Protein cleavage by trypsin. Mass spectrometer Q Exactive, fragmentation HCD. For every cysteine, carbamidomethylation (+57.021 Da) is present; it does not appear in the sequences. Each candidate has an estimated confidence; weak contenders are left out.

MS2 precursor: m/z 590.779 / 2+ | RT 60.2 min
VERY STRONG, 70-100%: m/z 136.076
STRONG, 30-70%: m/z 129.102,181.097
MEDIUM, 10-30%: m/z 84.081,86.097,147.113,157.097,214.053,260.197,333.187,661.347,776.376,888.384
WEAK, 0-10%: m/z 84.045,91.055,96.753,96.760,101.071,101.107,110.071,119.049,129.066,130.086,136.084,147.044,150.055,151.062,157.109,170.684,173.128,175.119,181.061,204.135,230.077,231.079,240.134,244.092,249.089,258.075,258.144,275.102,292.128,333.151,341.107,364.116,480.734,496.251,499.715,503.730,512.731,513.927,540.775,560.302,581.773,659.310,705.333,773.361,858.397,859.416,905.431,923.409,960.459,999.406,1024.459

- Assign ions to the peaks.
  147.113 (y1 +K), 260.197 (y2 +L), 560.302 (y6), 661.347 (y7 +T), 776.376 (y8 +D), 923.409 (y9 +M(+15.99)), 1024.459 (y10 +T), 512.731 (y10++), 157.097 (b2 +GV), 258.144 (b3 +T), 130.086 (y1-NH3), 859.416 (y9-CH4SO), 960.459 (y10-CH4SO), 480.734 (y10-CH4SO++), 503.730 (y10-H2O++), 240.134 (b3-H2O), 129.102 (a2), 581.773 (precursor-H2O++), 244.092 (internal GAD), 364.116 (internal TM(+15.99)D), 84.081 (imm K-NH3), 86.097 (imm L/I), 101.107 (imm K)

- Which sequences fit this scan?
  GVTM(+15.99)DTGGADLK (high)

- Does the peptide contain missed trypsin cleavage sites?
  None were missed.